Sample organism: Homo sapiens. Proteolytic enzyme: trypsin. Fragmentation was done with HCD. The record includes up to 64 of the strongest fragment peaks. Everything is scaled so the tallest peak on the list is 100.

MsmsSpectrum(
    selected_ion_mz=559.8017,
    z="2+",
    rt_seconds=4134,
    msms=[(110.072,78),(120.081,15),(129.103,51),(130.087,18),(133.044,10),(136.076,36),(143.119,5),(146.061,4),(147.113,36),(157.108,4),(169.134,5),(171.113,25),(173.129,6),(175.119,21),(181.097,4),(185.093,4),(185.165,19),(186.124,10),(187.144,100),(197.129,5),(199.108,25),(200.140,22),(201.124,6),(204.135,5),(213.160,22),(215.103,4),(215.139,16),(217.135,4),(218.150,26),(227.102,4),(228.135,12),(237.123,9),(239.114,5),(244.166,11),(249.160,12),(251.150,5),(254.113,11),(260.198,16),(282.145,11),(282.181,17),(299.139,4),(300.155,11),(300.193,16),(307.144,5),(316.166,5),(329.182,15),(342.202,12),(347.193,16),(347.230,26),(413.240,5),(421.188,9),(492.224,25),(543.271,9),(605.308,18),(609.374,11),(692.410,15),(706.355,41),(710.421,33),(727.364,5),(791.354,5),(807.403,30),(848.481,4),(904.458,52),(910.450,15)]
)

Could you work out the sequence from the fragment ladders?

The precursor ion at m/z 559.8017 carries charge 2+, so its neutral mass is 1117.589 Da.

For the y series, read from the C-terminus and start from water plus a proton (19.018):
y1 147.113: +128.095 = K
y2 307.144: +160.031 = C(+57.02)
y3 421.188: +114.044 = N
y4 492.224: +71.036 = A
y5 605.308: +113.084 = L/I
y6 706.355: +101.047 = T
y7 807.403: +101.048 = T
y8 904.458: +97.055 = P
The whole peptide (MH+) lies 214.14 above the last y ion, matching perhaps L/I + T (order unknown)

b ladder (N-terminus first), start = proton (1.007):
b2 215.139: +214.132 = perhaps L/I + T (order unknown)
b4 413.240: +198.101 = perhaps P + T (order unknown)

Reading, N- to C-terminus: [gap 214.132]PTTLANC(cam)K (unresolved stretches are given as masses). Read L as L or I.

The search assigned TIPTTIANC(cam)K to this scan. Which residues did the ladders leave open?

214.132: TI, 214.132 by calculation
Calculated mass 1117.580 Da; observed 1117.589 Da.

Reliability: 90%
Peak identities:
y1-H2O: 129.103
y1-NH3: 130.087
immonium C(cam): 133.044
y1: 147.113
a2: 187.144
b2-H2O: 197.129
b2: 215.139
int PTT-H2O: 282.145
int PTT: 300.155
y2: 307.144
b4: 413.240
y3: 421.188
y4: 492.224
y5: 605.308
y6: 706.355
y7: 807.403
y8: 904.458